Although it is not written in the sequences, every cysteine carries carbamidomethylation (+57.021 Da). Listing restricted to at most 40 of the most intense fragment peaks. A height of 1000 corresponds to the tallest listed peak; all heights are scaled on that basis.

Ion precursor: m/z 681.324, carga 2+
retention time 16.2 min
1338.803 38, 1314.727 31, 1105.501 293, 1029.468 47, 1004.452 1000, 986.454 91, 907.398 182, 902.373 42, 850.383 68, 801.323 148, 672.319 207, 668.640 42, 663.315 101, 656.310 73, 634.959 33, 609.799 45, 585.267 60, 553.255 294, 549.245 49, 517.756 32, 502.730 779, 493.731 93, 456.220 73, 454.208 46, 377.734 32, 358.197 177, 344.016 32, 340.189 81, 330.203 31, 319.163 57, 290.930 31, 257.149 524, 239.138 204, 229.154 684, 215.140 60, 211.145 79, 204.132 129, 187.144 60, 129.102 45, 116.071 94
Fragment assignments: {"204.132": "y2+ +GK", "319.163": "y3+ +D", "456.220": "y4+ +H", "585.267": "y5+ +E", "656.310": "y6+ +A", "850.383": "y8+ +GH", "907.398": "y9+ +G", "454.208": "y9++", "1004.452": "y10+ +P", "502.730": "y10++", "1105.501": "y11+ +T", "553.255": "y11++", "609.799": "y12++ +L", "257.149": "b2+ +[Acetyl]-TL", "358.197": "b3+ +T", "129.102": "y1-H2O+", "986.454": "y10-H2O+", "493.731": "y10-H2O++", "239.138": "b2-H2O+", "340.189": "b3-H2O+", "116.071": "a1+", "229.154": "a2+", "330.203": "a3+", "672.319": "precursor-H2O++", "187.144": "int LT-CO", "215.140": "int LT", "549.245": "int PGGHAE"}
Best hit: [Acetyl]-TLTPGGHAEHDGK 0.99
Molecular formula: C57H88N18O21
Intensity explained: 89%
Bond coverage: 10 of 12
Observed mass: 1360.633 Da
Order not fixed by the main ion series: G6-H7, G12-K13

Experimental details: Sample from Homo sapiens. Cleaved with trypsin. The experiment used HCD for fragmentation.